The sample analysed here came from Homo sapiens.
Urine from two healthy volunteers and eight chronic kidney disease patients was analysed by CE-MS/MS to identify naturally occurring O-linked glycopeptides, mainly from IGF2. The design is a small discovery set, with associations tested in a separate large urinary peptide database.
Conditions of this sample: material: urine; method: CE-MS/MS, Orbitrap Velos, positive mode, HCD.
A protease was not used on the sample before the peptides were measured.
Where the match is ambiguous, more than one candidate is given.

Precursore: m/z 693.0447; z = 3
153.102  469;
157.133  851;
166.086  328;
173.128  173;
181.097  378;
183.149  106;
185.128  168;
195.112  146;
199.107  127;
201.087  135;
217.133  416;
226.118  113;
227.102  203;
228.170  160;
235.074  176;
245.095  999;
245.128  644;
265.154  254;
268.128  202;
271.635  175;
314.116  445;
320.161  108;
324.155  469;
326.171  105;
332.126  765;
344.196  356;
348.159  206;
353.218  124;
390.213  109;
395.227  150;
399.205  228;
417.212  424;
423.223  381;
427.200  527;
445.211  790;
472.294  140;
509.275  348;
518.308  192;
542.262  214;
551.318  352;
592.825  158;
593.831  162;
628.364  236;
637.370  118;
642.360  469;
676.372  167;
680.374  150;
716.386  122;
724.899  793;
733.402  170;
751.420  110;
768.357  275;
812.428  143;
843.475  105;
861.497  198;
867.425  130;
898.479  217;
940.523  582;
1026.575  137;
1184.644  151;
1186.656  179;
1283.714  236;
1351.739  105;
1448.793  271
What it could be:
* AIPM[Oxidation]SIPPEVKFNKPFVF [firm, 99%]
Mods: oxidation on M4
Theoretical neutral mass: 2076.1118 Da
Error: +0.2 ppm
Backbone bonds with an ion: 10 of 17
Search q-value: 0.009
Protein: Alpha-1-antitrypsin (SERPINA1, P01009)
Position in protein: 379-396
Species: Homo sapiens
Measured neutral mass: 2076.112 Da
Order not shown by the fragments: A1-I2, P3-I6, P8-V10, P15-F16
Fragment annotation:
166.086 → y1
265.154 → y2
509.275 → y4
637.370 → y5
751.420 → y6
898.479 → y7
1026.575 → y8
1351.739 → y11
676.372 → y11^2+
1448.793 → y12
724.899 → y12^2+
185.128 → b2
716.386 → y12-NH3^2+
157.133 → a2
314.116 → internal PM[Oxidation]S-H2O
324.155 → internal PPE
326.171 → internal PEV
332.126 → internal PM[Oxidation]S
344.196 → internal PFV
348.159 → internal M[Oxidation]SI
390.213 → internal KFN
395.227 → internal SIPP
423.223 → internal PPEV
445.211 → internal IPM[Oxidation]S
472.294 → internal KPFV
518.308 → internal KFNK
542.262 → internal PM[Oxidation]SIP
551.318 → internal PPEVK